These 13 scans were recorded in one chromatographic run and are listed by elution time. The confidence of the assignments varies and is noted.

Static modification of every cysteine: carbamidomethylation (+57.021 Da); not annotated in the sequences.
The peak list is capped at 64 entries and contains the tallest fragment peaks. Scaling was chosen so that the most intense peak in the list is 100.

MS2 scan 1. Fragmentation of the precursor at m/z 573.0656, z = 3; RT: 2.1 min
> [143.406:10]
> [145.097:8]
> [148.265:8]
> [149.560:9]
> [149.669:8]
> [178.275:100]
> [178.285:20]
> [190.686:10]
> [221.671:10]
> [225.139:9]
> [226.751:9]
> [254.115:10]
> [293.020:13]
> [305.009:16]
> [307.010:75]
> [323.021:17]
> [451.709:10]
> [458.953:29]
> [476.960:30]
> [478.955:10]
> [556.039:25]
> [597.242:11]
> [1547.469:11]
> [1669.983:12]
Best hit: unknown
Observed mass: 1716.175 Da

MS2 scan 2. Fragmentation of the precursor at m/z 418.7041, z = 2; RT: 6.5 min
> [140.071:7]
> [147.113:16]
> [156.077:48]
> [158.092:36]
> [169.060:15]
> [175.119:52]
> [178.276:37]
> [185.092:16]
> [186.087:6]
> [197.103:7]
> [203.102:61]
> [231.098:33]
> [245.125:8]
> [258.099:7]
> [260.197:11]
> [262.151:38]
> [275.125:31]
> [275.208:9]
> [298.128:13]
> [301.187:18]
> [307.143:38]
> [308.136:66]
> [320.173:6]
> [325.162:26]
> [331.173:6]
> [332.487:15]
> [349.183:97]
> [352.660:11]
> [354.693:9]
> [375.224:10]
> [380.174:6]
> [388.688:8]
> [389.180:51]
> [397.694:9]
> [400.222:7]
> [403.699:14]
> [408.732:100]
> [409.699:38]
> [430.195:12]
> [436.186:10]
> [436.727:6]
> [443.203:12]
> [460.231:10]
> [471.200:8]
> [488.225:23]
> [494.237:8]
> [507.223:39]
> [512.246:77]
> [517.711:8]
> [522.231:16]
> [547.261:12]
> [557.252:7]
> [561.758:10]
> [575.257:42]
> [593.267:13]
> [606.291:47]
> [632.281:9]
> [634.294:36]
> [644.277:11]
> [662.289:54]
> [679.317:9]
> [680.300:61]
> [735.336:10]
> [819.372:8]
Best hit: (-17.03)-QGRYSSR [leaning]
Observed mass: 835.394 Da
Marked peaks:
- y_3, 349.18
- y_4, 512.25
- b_3-NH3, 308.14
- b_6, 662.29
- y_1, 175.12
- b_5, 575.26
- y_2, 262.15
- p-H2O²⁺, 409.70
- y_1-NH3, 158.09
- a_6, 634.29
- b_3, 325.16
- b_4, 488.23
- b_2, 169.06
- a_5, 547.26
- b_6-H2O, 644.28
- a_4, 460.23
- y_4-H2O, 494.24
- y_2-NH3, 245.13
- b_4-NH3, 471.20
- b_5-H2O, 557.25
- y_3-H2O, 331.17

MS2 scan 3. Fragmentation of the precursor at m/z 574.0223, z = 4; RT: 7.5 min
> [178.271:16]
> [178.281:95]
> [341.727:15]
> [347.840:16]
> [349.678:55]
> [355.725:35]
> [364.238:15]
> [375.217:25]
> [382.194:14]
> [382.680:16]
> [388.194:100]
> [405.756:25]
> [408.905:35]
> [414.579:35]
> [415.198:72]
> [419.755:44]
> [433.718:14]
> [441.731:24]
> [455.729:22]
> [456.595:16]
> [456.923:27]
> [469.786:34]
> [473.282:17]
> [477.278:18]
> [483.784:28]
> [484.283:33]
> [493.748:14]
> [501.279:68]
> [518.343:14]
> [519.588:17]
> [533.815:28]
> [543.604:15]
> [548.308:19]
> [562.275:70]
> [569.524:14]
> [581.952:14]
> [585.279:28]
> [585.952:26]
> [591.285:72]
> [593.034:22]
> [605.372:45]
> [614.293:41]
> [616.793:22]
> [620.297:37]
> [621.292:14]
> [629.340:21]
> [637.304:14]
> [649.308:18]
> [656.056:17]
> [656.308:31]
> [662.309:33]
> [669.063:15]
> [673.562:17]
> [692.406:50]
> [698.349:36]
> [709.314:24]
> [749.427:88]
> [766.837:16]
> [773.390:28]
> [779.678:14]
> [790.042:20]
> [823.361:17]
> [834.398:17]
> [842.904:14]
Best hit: unassigned
Observed mass: 2292.060 Da

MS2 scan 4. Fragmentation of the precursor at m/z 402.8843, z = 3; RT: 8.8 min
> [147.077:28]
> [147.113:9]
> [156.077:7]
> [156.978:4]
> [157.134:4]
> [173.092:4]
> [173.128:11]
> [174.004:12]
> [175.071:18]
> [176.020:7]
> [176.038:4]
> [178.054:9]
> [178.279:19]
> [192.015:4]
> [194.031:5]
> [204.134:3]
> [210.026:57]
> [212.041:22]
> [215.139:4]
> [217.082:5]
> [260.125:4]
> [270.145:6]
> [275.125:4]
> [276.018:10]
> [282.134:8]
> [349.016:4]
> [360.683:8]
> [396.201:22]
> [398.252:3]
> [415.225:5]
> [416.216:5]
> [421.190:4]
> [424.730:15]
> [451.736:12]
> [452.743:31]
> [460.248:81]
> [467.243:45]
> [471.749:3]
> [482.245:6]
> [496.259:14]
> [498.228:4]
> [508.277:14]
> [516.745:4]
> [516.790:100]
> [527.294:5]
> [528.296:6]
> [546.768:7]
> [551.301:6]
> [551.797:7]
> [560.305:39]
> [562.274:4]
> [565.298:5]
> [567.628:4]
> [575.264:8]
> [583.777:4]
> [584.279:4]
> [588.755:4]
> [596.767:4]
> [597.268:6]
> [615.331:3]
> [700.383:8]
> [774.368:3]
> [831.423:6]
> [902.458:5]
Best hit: SSLAMNRSRGK [confident]
Modified residues: none | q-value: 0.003 | Observed mass: 1205.631 Da
Marked peaks:
- y_9²⁺, 516.79
- y_8²⁺, 460.25
- y_10²⁺, 560.31
- a_2, 147.08
- b_2, 175.07
- y_7²⁺, 424.73
- y_9-NH3²⁺, 508.28
- y_8-NH3²⁺, 451.74
- y_1, 147.11
- y_6-NH3, 700.38
- y_10-NH3²⁺, 551.80
- b_3-H2O, 270.15
- y_10-H2O²⁺, 551.30
- y_7-NH3, 831.42
- y_8-NH3, 902.46
- y_7-NH3²⁺, 416.22
- y_2, 204.13

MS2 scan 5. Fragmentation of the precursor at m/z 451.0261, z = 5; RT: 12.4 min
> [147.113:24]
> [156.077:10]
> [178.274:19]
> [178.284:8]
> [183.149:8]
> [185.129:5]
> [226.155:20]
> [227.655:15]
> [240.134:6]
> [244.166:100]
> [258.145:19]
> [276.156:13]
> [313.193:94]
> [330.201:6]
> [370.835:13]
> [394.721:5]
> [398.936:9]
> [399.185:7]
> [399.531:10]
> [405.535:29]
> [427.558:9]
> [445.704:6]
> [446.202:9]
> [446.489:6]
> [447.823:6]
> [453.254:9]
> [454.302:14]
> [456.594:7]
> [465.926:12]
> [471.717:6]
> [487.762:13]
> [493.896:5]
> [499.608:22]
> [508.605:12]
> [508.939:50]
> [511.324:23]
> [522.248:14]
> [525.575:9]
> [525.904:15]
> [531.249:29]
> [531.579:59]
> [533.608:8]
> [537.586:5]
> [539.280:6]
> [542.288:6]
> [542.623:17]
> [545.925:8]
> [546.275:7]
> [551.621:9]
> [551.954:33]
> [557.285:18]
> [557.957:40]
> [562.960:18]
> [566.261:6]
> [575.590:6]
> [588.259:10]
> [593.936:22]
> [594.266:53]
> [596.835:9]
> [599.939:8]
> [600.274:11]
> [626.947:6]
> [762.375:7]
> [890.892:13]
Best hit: QEGHRHTNAGHRNNMGPIPK [tentative]
Observed mass: 2250.094 Da
Marked peaks:
- y_2, 244.17
- y_1, 147.11
- y_5, 511.32
- y_2-H2O, 226.16
- y_4²⁺, 227.66
- y_4, 454.30
- b_16-NH3²⁺, 890.89
- b_16³⁺+i, 600.27
- b_16³⁺, 599.94
- b_8-H2O²⁺, 471.72

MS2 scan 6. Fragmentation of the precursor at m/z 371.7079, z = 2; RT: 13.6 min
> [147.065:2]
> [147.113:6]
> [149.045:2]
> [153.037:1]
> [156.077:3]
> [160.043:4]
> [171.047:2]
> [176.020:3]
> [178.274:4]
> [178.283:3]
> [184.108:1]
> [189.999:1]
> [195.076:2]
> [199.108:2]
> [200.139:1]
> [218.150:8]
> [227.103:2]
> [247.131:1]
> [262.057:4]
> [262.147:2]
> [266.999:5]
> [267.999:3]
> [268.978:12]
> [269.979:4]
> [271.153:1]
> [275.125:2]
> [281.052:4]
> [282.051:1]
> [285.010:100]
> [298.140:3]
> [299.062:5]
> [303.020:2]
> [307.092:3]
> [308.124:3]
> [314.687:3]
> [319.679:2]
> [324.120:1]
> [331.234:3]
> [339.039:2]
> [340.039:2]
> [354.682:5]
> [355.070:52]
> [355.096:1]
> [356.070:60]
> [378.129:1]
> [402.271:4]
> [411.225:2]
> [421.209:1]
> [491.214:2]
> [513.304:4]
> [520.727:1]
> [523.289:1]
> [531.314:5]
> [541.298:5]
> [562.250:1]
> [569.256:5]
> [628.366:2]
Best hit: NPEALAK [fairly confident]
Modified residues: none | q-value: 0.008 | Observed mass: 741.401 Da
Marked peaks:
- y_2, 218.15
- y_1, 147.11
- y_5, 531.31
- y_4, 402.27
- y_5-H2O, 513.30
- y_6²⁺, 314.69
- y_3, 331.23
- y_6, 628.37
- b_2-NH3, 195.08
- y_2-H2O, 200.14
- a_2, 184.11
- b_3-NH3, 324.12

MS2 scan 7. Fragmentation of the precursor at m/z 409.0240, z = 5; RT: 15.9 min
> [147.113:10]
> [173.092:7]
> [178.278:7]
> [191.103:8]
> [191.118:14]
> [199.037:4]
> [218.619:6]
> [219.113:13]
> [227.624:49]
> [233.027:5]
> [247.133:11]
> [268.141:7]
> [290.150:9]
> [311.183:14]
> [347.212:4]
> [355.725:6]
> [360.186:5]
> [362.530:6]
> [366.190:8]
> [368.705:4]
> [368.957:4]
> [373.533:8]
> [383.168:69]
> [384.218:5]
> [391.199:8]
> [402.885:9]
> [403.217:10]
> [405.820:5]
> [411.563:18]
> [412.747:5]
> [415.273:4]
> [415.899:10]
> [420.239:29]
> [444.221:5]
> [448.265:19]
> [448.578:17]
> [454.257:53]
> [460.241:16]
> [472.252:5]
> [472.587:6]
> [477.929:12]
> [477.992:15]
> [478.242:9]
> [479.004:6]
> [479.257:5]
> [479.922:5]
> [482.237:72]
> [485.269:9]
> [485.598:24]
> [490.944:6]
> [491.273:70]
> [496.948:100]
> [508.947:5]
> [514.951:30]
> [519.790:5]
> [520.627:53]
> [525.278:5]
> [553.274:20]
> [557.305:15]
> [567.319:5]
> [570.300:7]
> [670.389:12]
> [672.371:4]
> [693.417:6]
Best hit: (-17.03)-QRDVAQARTHANPRGRPK [confident]
Modified residues: cyclisation to pyroglutamate on the N-terminus | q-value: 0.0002 | Observed mass: 2040.084 Da
Marked peaks:
- y_13³⁺, 496.95
- b_4, 482.24
- b_3, 383.17
- y_14³⁺, 520.63
- y_12³⁺, 454.26
- b_5, 553.27
- y_8²⁺, 448.27
- internal PRG, 311.18
- y_1, 147.11
- b_2, 268.14
- y_6-NH3, 693.42
- y_6²⁺, 355.73
- a_5, 525.28
- y_7²⁺, 412.75
- y_10²⁺, 567.32
- y_12-NH3²⁺, 672.37
- y_6-NH3²⁺, 347.21

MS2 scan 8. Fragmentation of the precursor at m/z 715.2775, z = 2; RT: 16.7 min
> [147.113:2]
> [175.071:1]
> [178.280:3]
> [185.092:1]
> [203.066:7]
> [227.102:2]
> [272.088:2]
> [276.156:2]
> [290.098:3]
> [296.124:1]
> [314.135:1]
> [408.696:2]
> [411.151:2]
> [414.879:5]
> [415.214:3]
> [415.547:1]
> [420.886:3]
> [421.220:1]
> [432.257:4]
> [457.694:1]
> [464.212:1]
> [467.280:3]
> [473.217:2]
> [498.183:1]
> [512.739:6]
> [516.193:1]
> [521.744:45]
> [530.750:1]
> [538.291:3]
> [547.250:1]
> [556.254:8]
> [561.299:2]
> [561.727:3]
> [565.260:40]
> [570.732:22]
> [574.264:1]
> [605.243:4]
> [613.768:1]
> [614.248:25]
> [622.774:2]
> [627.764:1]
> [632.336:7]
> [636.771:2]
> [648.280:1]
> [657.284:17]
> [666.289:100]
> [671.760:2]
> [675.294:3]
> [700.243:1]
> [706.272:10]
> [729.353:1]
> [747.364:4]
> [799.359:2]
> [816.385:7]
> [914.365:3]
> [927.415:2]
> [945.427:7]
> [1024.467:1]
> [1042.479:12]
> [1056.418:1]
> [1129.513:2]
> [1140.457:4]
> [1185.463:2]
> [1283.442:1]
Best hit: no peptide assigned
Observed mass: 1428.540 Da

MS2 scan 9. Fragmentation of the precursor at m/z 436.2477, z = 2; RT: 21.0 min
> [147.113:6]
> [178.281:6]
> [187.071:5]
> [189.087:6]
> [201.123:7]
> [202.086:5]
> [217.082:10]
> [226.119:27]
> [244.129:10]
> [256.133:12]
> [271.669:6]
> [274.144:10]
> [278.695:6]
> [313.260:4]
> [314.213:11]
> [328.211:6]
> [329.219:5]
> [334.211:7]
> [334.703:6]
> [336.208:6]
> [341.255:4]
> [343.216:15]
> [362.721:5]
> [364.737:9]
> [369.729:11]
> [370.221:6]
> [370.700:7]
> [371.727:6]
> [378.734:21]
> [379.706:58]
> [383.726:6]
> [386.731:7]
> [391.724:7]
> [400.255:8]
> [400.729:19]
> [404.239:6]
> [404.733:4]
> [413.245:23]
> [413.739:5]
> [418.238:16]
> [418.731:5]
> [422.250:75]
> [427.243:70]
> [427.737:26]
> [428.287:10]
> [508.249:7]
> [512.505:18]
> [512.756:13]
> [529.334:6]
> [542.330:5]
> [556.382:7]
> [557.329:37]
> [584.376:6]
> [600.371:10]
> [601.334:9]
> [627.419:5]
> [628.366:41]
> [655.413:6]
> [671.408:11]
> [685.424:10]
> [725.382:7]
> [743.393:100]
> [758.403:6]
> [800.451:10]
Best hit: ADKEALPK [tentative]
Observed mass: 870.481 Da
Marked peaks:
- p-H2O²⁺, 427.24
- y_5, 557.33
- p-NH3²⁺, 427.74
- y_7²⁺, 400.73
- y_6²⁺, 343.22
- y_7, 800.45
- y_4, 428.29
- y_6, 685.42
- y_7-H2O²⁺, 391.72
- b_7, 725.38
- y_6-H2O²⁺, 334.21
- y_1, 147.11
- y_6-NH3²⁺, 334.70
- b_2, 187.07

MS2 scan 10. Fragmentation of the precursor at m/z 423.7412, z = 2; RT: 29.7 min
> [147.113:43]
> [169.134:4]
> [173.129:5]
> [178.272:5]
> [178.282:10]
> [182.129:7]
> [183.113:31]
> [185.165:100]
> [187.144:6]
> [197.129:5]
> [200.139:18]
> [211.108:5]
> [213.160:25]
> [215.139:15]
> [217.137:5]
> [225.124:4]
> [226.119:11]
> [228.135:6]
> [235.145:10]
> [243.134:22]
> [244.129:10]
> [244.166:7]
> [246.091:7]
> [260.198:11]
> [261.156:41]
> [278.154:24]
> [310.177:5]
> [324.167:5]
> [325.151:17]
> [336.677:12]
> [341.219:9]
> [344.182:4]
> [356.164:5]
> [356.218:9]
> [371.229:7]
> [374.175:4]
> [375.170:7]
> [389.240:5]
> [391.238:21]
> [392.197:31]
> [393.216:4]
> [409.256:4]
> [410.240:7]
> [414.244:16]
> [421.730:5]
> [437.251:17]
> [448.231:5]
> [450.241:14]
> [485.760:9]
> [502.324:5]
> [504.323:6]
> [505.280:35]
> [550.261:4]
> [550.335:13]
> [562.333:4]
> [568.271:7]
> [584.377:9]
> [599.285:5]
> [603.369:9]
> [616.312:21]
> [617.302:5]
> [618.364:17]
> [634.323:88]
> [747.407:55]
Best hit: VLELMNK [fairly confident]
Modified residues: none | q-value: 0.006 | Observed mass: 845.468 Da
Marked peaks:
- a_2, 185.17
- y_5, 634.32
- y_6, 747.41
- y_1, 147.11
- y_2, 261.16
- y_4, 505.28
- y_3, 392.20
- b_2, 213.16
- internal LE, 243.13
- y_5-H2O, 616.31
- internal LE-CO, 215.14
- y_2-NH3, 244.13
- internal LEL, 356.22
- internal MN, 246.09
- y_3-NH3, 375.17
- y_5-NH3, 617.30
- internal ELM-H2O, 356.16
- internal LE-H2O, 225.12
- internal ELM, 374.18
Likely also present: LSHETVTIELK (3+), giving y_2 260.20, y_3 389.24, y_4 502.32, b_5 568.27, y_5 603.37

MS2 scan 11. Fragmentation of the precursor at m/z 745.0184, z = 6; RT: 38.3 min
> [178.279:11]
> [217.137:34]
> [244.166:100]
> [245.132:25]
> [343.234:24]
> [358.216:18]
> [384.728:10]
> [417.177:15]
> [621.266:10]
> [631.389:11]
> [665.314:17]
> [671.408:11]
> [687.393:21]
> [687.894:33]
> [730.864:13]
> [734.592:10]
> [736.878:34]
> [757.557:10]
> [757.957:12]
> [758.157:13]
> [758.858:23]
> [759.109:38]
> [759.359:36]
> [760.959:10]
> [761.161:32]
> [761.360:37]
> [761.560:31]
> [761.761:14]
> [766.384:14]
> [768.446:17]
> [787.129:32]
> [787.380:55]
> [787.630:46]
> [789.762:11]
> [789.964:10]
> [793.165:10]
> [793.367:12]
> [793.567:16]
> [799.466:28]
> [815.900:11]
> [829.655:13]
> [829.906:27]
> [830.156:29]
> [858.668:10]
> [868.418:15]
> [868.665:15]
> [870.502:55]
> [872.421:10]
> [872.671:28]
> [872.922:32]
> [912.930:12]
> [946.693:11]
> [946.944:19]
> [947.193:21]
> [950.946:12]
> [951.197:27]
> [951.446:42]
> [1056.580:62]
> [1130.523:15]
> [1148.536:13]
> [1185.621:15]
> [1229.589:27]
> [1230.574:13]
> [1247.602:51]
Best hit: MLLFCPGCGNGLIVEEGQRCHRFACNTCPYVHNITRK [tentative]
Observed mass: 4464.067 Da
Marked peaks:
- a_2, 217.14
- b_2, 245.13
- b_3, 358.22
- b_5, 665.31
- y_6, 768.45
- y_5, 631.39
- y_6²⁺, 384.73
Likely also present: FGTEWAQNTIVPK (2+), giving y_2 244.17, y_3 343.23, b_5 621.27, y_6 671.41, y_7 799.47, y_8 870.50, y_9 1056.58, b_10 1148.54, y_10 1185.62, b_11 1247.60

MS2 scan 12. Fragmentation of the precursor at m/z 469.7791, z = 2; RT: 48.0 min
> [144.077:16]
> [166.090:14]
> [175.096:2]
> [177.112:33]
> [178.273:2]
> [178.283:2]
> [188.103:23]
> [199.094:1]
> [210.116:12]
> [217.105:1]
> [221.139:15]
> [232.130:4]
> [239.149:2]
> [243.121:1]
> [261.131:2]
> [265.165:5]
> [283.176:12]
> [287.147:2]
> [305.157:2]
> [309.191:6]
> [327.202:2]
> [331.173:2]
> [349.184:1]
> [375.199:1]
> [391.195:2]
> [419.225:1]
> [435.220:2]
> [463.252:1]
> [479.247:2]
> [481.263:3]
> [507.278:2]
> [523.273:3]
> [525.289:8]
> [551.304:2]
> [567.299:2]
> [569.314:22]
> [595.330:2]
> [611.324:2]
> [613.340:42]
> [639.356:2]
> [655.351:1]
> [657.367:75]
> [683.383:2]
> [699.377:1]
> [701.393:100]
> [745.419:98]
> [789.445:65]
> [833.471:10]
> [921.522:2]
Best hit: unknown
Observed mass: 937.544 Da

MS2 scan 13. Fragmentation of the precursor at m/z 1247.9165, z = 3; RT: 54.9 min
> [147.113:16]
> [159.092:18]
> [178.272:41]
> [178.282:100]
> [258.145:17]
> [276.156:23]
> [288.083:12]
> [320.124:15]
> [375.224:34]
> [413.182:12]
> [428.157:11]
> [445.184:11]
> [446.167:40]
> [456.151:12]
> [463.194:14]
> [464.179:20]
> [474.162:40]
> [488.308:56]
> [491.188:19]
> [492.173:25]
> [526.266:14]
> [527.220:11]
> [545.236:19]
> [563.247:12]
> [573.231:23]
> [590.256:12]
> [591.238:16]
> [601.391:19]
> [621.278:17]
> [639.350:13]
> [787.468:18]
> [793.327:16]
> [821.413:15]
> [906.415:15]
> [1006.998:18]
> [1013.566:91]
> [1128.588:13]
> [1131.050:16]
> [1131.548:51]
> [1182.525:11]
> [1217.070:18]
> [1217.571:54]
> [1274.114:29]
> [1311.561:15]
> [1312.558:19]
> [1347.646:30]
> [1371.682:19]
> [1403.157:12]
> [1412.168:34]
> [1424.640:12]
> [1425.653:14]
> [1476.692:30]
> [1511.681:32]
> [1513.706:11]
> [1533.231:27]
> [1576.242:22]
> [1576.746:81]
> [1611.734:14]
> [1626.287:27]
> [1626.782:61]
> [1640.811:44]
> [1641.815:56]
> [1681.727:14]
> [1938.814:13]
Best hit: not identified
Observed mass: 3740.728 Da
Several fragments fit a peptide of similar m/z: NGDGFVSLEEFLGDYRWDPTANEDPEWILVEK (3+), giving y_1 147.11, y_2 276.16, y_3 375.22, y_4 488.31, b_5 491.19, b_6 590.26, y_5 601.39, y_6 787.47, y_8 1013.57, y_9 1128.59, y_11 1371.68, y_14 1640.81

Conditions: Organisms in this study: Homo sapiens and Mus musculus. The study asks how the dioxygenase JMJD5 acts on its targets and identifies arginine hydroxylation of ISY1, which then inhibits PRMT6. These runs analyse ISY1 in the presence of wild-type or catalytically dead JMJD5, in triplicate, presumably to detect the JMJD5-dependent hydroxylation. The protease used was trypsin. Spectra from Orbitrap Fusion Lumos, fragmentation method HCD.